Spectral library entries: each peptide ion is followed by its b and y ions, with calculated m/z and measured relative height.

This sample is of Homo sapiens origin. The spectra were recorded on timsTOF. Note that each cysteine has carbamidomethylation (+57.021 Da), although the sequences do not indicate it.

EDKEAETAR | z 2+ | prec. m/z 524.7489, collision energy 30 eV
1. 347.204|459 y3
2. 476.246|569 y4
3. 502.214|1000 b4
4. 547.283|523 y5
5. 676.326|413 y6
6. 804.421|101 y7

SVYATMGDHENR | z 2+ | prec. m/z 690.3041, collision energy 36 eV
1. 350.171|686 b3
2. 418.204|579 y3
3. 522.256|265 b5
4. 555.263|461 y4
5. 670.290|471 y5
6. 727.312|1000 y6
7. 858.352|765 y7
8. 959.400|824 y8
9. 1030.437|382 y9
10. 1193.500|225 y10

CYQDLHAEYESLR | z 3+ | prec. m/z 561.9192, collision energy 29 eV
1. 375.235|377 y3
2. 452.160|906 b3
3. 502.743|377 y8(2+)
4. 559.285|727 y9(2+)
5. 567.187|953 b4
6. 616.799|1000 y10(2+)
7. 667.341|528 y5
8. 680.828|849 y11(2+)
9. 762.360|773 y12(2+)
10. 796.384|358 y6
11. 867.421|425 y7
12. 1004.480|802 y8

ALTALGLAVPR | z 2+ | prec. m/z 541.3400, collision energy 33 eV
1. 272.172|251 y2
2. 286.176|178 b3
3. 357.213|181 b4
4. 371.240|221 y3
5. 442.277|186 y4
6. 527.319|234 b6
7. 555.361|272 y5
8. 612.383|1000 y6
9. 725.467|601 y7
10. 796.504|191 y8
11. 897.552|191 y9
12. 1010.636|113 y10

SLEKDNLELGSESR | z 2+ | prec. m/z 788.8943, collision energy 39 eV
1. 262.151|988 y2
2. 573.288|1000 b5
3. 648.331|732 y6
4. 777.374|622 y7
5. 1004.501|537 y9
6. 1042.542|744 b9
7. 1119.528|634 y10

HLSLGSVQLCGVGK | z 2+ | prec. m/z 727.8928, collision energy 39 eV
1. 251.150|573 b2
2. 360.224|552 y4
3. 451.266|308 b4
4. 508.288|448 b5
5. 520.255|650 y5
6. 595.320|154 b6
7. 633.339|804 y6
8. 694.388|371 b7
9. 822.447|1000 b8
10. 935.531|678 b9
11. 1004.519|322 y10
12. 1117.603|231 y11
13. 1152.583|364 b11
14. 1204.635|378 y12
15. 1251.651|266 b12
16. 1317.719|217 y13

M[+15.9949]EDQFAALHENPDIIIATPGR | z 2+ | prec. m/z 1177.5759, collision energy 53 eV
1. 501.278|566 y5
2. 520.171|518 b4
3. 738.276|542 b6
4. 1166.653|518 y11
5. 1432.754|1000 y13

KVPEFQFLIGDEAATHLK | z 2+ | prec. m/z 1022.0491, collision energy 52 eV
1. 260.197|901 y2
2. 498.303|803 y4
3. 601.334|620 b5
4. 640.378|1000 y6
5. 729.393|507 b6
6. 876.461|549 b7
7. 941.469|789 y9
8. 989.545|887 b8
9. 1054.553|310 y10
10. 1167.637|944 y11
11. 1314.705|634 y12

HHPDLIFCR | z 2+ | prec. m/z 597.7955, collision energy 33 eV
1. 275.125|208 b2
2. 335.150|68 y2
3. 482.218|51 y3
4. 487.205|51 b4
5. 595.302|107 y4
6. 600.289|64 b5
7. 708.386|228 y5
8. 713.373|83 b6
9. 823.413|170 y6
10. 860.441|66 b7
11. 920.466|1000 y7
12. 1057.525|51 y8

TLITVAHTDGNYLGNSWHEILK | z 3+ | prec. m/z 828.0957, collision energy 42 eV
1. 215.139|539 b2
2. 328.223|456 b3
3. 413.235|497 y6(2+)
4. 429.271|200 b4
5. 502.324|451 y4
6. 505.269|513 b10(2+)
7. 528.339|497 b5
8. 542.283|487 y9(2+)
9. 562.291|482 b11(2+)
10. 598.825|1000 y10(2+)
11. 599.376|369 b6
12. 639.382|436 y5
13. 700.364|415 b13(2+)
14. 736.435|282 b7
15. 825.462|385 y6
16. 829.413|395 b16(2+)
17. 837.483|261 b8
18. 912.494|390 y7
19. 942.455|302 y16(2+)
20. 952.510|195 b9
21. 977.974|390 y17(2+)
22. 1009.531|241 b10
23. 1026.537|144 y8
24. 1055.503|251 b19(2+)
25. 1078.032|374 y19(2+)
26. 1083.558|297 y9
27. 1123.574|220 b11
28. 1134.574|267 y20(2+)
29. 1168.587|385 b21(2+)
30. 1196.642|297 y10
31. 1286.638|215 b12

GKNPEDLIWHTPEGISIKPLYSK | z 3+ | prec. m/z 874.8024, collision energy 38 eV
1. 397.219|311 b4
2. 510.292|492 y4
3. 527.272|424 b9(2+)
4. 595.801|530 b10(2+)
5. 607.345|212 y5
6. 617.856|614 y11(2+)
7. 641.289|826 b6
8. 646.325|1000 b11(2+)
9. 666.382|470 y12(2+)
10. 694.852|470 b12(2+)
11. 716.906|455 y13(2+)
12. 759.373|561 b13(2+)
13. 848.524|470 y7
14. 867.457|273 b8
15. 935.556|894 y8
16. 991.559|599 y17(2+)
17. 1008.531|470 b18(2+)
18. 1162.120|553 y20(2+)
19. 1190.595|258 b10
20. 1234.704|614 y11
21. 1291.643|265 b11
22. 1331.757|371 y12

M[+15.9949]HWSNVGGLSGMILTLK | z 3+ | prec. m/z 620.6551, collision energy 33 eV
1. 260.197|733 y2
2. 285.102|653 b2
3. 361.245|782 y3
4. 443.187|762 b8(2+)
5. 471.181|1000 b3
6. 474.329|465 y4
7. 543.245|782 b10(2+)
8. 558.213|515 b4
9. 587.413|723 y5
10. 672.256|604 b5
11. 718.453|505 y6
12. 771.324|495 b6
13. 775.475|456 y7
14. 828.346|396 b7
15. 862.507|693 y8
16. 885.367|555 b8
17. 975.591|178 y9
18. 998.451|544 b9
19. 1032.612|505 y10
20. 1089.634|257 y11

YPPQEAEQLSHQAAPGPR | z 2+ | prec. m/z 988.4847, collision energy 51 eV
1. 261.123|691 b2
2. 426.246|948 y4
3. 486.235|423 b4
4. 497.283|649 y5
5. 568.320|1000 y6
6. 615.277|649 b5
7. 696.379|701 y7
8. 833.438|598 y8
9. 920.470|608 y9
10. 943.416|526 b8
11. 1033.554|794 y10
12. 1143.532|773 b10
13. 1161.612|876 y11

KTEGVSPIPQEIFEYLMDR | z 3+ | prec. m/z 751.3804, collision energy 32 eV
1. 290.146|444 y2
2. 421.186|256 y3
3. 515.282|316 b5
4. 534.270|677 y4
5. 543.768|684 y8(2+)
6. 602.314|1000 b6
7. 640.348|571 b12(2+)
8. 697.334|286 y5
9. 720.845|594 y11(2+)
10. 778.404|677 b14(2+)
11. 812.451|316 b8
12. 826.376|729 y6
13. 973.445|504 y7
14. 1037.563|978 b10
15. 1086.529|241 y8
16. 1166.605|293 b11
17. 1279.689|368 b12